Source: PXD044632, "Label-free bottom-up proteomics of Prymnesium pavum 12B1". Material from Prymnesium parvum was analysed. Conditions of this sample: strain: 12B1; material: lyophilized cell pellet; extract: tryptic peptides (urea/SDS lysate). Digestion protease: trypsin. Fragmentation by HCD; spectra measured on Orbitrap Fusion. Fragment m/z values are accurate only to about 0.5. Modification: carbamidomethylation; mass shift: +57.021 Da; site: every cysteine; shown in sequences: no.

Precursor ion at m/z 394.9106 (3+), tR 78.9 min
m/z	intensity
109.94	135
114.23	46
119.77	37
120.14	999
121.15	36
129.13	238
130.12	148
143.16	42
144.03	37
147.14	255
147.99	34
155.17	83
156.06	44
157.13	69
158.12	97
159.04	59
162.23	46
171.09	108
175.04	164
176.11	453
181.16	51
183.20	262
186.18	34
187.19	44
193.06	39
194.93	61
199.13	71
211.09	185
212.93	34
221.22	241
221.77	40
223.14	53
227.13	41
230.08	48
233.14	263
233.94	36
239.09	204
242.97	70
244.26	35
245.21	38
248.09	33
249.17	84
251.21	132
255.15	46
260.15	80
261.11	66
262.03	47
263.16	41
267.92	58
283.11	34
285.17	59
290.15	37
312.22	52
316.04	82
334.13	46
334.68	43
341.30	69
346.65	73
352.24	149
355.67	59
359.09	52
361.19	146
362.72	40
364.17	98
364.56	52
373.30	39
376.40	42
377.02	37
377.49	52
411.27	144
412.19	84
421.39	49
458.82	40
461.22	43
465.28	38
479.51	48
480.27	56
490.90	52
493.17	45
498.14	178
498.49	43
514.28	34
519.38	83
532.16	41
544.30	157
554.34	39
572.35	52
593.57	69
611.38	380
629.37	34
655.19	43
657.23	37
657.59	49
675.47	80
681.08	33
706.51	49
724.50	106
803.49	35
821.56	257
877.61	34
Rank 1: IFTPLLHTLK
Confidence: 0.99
PTMs: none; Formula: C58H95N13O13; Mass error: -6.1 ppm; Intensity explained: 34%; Bonds covered: 6 of 9; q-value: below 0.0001; Protein match: Glucose-6-phosphate 1-dehydrogenase (AB1Y20_011678, A0AB34IJT8); Position in protein: 514-523; Protein's organism: Prymnesium parvum; Precursor neutral mass: 1181.710 Da
Annotated peaks:
ion	m/z
imm F	120.14
y5	611.38
a2	233.14
y7	821.56
y1	147.14
y1-H2O	129.13
y3	361.19
y7²⁺	411.27
imm H	109.94
y6	724.50
y2	260.15
y4-H2O	480.27
b5	572.35
y6²⁺	362.72